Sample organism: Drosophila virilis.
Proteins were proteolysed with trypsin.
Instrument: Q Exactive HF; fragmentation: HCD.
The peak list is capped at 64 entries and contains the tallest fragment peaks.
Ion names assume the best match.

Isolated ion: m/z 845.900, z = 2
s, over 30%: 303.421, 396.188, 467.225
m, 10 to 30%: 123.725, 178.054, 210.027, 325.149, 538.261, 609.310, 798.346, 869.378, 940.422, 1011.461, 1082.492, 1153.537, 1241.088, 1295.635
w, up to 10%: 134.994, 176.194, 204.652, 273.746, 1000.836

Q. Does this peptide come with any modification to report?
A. Yes. To report: cyclisation to pyroglutamate on the N-terminus.

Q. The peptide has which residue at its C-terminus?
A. Arginine [R].

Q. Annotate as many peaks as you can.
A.
| m/z | ion |
|---|---|
| 798.346 | y7 |
| 869.378 | y8 |
| 940.422 | y9 |
| 1011.461 | y10 |
| 1082.492 | y11 |
| 1153.537 | y12 |
| 325.149 | b4 |
| 396.188 | b5 |
| 467.225 | b6 |
| 538.261 | b7 |
| 609.310 | b8 |

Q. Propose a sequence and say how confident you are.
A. {"[-17.0265]-QAAAAAAAAAAAAGHDNER": "confident"}